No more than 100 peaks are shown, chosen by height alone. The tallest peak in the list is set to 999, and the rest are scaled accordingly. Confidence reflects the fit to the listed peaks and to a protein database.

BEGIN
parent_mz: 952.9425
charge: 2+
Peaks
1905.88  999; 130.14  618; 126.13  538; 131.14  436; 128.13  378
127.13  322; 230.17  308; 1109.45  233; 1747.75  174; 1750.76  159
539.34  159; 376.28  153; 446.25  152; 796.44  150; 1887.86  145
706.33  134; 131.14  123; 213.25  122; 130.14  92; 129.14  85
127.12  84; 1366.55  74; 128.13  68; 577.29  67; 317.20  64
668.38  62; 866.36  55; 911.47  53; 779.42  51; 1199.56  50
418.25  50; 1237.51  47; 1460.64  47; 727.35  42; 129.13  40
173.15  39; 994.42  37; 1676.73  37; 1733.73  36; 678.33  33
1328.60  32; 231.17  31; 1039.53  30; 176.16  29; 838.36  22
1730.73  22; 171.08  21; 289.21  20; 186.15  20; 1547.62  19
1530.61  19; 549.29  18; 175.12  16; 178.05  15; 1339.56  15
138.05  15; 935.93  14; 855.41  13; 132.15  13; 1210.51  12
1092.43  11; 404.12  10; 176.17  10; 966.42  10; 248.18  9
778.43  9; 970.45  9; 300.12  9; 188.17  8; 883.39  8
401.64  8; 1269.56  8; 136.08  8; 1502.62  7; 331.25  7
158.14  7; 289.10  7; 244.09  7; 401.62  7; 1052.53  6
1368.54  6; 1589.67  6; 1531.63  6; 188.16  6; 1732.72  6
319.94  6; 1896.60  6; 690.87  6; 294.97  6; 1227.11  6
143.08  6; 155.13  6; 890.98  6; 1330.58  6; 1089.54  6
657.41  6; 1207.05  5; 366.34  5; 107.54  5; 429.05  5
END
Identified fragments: y1 (376.28) | y2 (539.34) | y3 (668.38) | y4 (796.44) | y5 (911.47) | y6 (1039.53) | y7 (1199.56) | y8 (1328.60) | b1 (317.20) | b2 (446.25) | b3 (577.29) | b4 (706.33) | b5 (866.36) | b6 (994.42) | b7 (1109.45) | b8 (1237.51) | b9 (1366.55) | y4-H2O (778.43) | y4-NH3 (779.42) | b7-NH3 (1092.43) | a1 (289.21) | a2 (418.25) | a3 (549.29) | a4 (678.33) | a5 (838.36) | a6 (966.42) | QN(deam) internal (244.09) | C(cam)Q internal (289.10) | C(cam)QN(deam) internal (404.12) | Imm-Y (136.08) | intact tag (230.17) | reporter ion (126.13) | reporter ion (127.12) | reporter ion (127.13) | reporter ion (128.13) | reporter ion (128.13) | reporter ion (129.13) | reporter ion (129.14) | reporter ion (130.14) | reporter ion (130.14) | reporter ion (131.14) | reporter ion (131.14) | reporter ion iso1 (132.15) | intact tag iso1 (231.17)
Sequence: (tmt)-SEMEC(cam)QN(deam)QEYK(tmt) (secure)
Formula: C73[13C]8H127N17[15N]2O29S2
Calculated monoisotopic mass: 1903.8698 Da
Precursor mass error: +0.4 ppm
Intensity explained: 69%
Bonds covered: 10 of 10
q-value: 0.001
Organism: Homo sapiens
Neutral mass: 1903.870 Da
Residues whose order the peaks leave open: none

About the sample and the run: The analysed material came from Homo sapiens. Digestion protease: trypsin. Acquisition instrument: Q Exactive HF-X. These are deconvoluted peaks, so an ion of higher charge, the precursor included, can appear at its 1+ m/z.